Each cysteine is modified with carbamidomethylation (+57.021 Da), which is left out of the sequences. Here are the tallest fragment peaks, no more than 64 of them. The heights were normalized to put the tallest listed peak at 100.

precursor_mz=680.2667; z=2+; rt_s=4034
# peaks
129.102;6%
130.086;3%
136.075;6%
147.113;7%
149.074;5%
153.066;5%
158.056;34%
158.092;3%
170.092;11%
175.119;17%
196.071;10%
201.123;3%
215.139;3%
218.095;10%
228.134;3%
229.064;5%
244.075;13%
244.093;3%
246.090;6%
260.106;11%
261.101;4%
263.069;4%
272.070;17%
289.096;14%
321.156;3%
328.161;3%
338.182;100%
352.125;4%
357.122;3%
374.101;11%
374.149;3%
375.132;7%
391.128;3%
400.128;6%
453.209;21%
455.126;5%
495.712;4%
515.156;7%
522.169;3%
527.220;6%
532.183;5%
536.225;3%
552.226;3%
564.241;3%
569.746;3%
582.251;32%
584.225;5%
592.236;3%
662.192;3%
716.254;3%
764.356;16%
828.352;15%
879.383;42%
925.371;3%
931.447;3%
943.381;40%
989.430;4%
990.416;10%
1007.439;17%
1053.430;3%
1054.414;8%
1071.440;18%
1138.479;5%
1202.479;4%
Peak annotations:
y1+	175.119
y2+	338.182
y3+	453.209
y4+	582.251
y6+	828.352
y7+	943.381
y8+	1071.440
y8++	536.225
y9+	1202.479
b1+	158.056
b2+	289.096
b4+	532.183
y1-NH3+	158.092
y2-NH3+	321.156
y4-H2O+	564.241
y6-CH4SO+	764.356
y7-CH4SO+	879.383
y7-H2O+	925.371
y8-CH4SO+	1007.439
y8-H2O+	1053.430
y8-NH3+	1054.414
y8-H2O++	527.220
y9-CH4SO+	1138.479
b2-NH3+	272.070
b3-NH3+	400.128
b4-NH3+	515.156
b5-NH3+	662.192
a2+	261.101
int(QD)	244.093
int(MQ)	260.106
int(DM[+15.9949])	263.069
int(MQD)	375.132
int(QDM[+15.9949])	391.128
int(MQDM[+15.9949])	522.169
immonium Y	136.075
Ranked matches:
- [+43.0058]-NMQDM[+15.9949]VEDYR [55%]
- other [45%]
Measured neutral mass: 1358.519 Da

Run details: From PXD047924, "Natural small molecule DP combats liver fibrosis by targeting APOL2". The sample under study is from Homo sapiens. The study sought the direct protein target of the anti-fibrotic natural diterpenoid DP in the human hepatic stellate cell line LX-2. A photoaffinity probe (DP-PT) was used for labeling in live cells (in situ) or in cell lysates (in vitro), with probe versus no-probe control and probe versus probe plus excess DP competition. Conditions of this sample: strain: LX-2; material: hepatic stellate cells (live-cell labeling); comparison: 10 µM DP-PT probe versus no-probe control. Cleavage enzyme: trypsin. The instrument was Q Exactive, and the fragmentation method was HCD.